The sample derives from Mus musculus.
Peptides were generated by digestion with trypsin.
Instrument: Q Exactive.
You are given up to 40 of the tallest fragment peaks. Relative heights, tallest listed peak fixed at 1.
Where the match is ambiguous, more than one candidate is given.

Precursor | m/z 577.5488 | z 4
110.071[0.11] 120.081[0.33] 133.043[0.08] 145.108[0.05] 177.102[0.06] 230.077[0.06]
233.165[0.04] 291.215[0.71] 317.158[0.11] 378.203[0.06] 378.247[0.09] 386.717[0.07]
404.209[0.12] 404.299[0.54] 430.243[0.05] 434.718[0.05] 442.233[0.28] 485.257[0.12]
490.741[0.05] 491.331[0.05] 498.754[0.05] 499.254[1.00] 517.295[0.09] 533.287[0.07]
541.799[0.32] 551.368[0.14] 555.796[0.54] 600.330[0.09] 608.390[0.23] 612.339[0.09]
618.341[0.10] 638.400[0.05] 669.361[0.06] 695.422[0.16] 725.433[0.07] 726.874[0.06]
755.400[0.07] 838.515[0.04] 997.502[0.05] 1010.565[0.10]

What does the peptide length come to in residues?
18 residues long.

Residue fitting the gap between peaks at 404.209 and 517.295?
The observed gap, 113.086, agrees with the residue mass of leucine or isoleucine (L/I), 113.084.

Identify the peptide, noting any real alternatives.
[iTRAQ4plex]-GAMITHQNIINDC[Carbamidomethyl]SGFIK[iTRAQ4plex]
Assignment confidence: very high
Other contenders: -

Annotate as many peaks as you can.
[(499.25, "b8++"), (291.22, "y1+"), (555.80, "b9++"), (404.30, "y2+"), (120.08, "imm(F)"), (442.23, "b7++"), (608.39, "y4+"), (695.42, "y5+"), (551.37, "y3+"), (404.21, "b3+"), (110.07, "imm(H)"), (618.34, "b5+"), (612.34, "b10++"), (600.33, "b5-H2O+"), (517.30, "b4+"), (133.04, "imm(C(cam))"), (755.40, "b6+"), (378.20, "b6++"), (669.36, "b11++"), (726.87, "b12++"), (230.08, "internal-ND"), (490.74, "b8-NH3++"), (997.50, "b8+"), (145.11, "cleaved tag")]

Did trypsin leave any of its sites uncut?
Zero missed sites.

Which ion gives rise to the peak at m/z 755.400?
At m/z 755.400 the ion is b6+, which denotes the first 6 residues (GAMITH), charge 1+.

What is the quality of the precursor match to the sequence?
Compared with the calculated m/z (577.5511), the error amounts to -4.1 ppm.